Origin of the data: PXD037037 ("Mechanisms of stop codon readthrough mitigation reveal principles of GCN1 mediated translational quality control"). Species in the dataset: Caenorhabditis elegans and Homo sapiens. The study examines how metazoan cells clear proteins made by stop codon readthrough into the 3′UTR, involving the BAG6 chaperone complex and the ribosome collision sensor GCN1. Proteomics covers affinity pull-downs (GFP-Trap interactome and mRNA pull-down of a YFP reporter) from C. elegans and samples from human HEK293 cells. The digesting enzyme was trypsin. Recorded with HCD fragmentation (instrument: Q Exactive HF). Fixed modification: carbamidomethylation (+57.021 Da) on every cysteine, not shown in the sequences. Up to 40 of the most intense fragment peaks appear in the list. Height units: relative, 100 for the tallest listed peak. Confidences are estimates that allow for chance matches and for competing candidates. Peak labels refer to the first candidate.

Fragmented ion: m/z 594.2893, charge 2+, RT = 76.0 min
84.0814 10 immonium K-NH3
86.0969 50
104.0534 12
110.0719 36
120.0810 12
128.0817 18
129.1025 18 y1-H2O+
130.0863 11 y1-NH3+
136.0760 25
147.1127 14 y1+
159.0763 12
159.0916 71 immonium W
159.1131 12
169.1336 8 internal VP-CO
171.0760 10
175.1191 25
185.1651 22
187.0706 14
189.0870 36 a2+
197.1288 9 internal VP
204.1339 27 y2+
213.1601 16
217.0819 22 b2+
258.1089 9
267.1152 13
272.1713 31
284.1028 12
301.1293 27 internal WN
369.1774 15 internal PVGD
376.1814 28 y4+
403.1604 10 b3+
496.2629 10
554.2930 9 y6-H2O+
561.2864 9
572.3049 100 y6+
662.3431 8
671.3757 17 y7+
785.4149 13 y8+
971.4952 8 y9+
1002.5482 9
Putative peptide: SEWNVPVGDGK, 99%
Theoretical neutral mass: 1186.5619 Da | Mass error: +1.8 ppm | Intensity explained: 55% | Bonds covered: 7 of 10 | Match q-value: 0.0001 | Protein match: F-actin-capping protein subunit alpha (cap-1, P34685) | Location: 169-179 | Observed mass: 1186.564 Da